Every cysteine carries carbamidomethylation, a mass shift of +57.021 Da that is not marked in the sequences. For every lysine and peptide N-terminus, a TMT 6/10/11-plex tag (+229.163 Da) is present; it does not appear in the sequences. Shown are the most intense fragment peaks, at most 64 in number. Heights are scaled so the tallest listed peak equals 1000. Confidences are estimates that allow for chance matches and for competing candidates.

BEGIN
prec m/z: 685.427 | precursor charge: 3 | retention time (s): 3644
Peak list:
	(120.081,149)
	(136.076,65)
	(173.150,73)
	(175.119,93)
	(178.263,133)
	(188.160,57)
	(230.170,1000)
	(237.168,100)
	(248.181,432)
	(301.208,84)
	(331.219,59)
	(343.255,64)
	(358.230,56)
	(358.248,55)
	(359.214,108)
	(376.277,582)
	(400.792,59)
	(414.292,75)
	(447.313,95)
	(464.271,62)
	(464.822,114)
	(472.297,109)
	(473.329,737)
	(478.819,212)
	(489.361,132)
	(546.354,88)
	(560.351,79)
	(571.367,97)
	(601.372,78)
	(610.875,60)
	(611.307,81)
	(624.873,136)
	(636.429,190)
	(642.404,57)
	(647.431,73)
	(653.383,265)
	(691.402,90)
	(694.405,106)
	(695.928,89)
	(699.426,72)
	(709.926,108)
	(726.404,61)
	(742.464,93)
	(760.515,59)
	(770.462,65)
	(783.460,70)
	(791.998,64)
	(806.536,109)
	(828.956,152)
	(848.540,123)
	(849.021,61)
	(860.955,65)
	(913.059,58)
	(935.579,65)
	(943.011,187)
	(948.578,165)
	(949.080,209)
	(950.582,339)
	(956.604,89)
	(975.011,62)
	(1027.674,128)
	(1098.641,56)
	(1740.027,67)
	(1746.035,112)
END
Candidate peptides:
* QKLQYEGIFIK, probability 0.99
Elemental formula: C89[13C]12H163N18[15N]3O23 | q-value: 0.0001
Labelled peaks: {"230.170": "intact tag", "376.277": "y1", "653.383": "b7++", "478.819": "b4++", "636.429": "y3", "120.081": "imm F", "624.873": "b6++", "489.361": "y2", "806.536": "y5", "709.926": "b8++", "560.351": "b5++", "783.460": "b9++", "935.579": "y6", "136.076": "imm Y", "849.021": "y10++", "1098.641": "y7", "358.230": "b1", "358.248": "b2++"}

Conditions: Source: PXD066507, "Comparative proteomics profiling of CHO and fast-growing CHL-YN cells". Sample from Cricetulus griseus. Sample conditions: tmt channels: CHO-K1-IgG cells, CHL-YN-IgG cells, lung tissue (triplicates); fraction: 24. The peptides result from digestion with trypsin. Peptides were fragmented with HCD and the spectra were recorded on Orbitrap Fusion Lumos.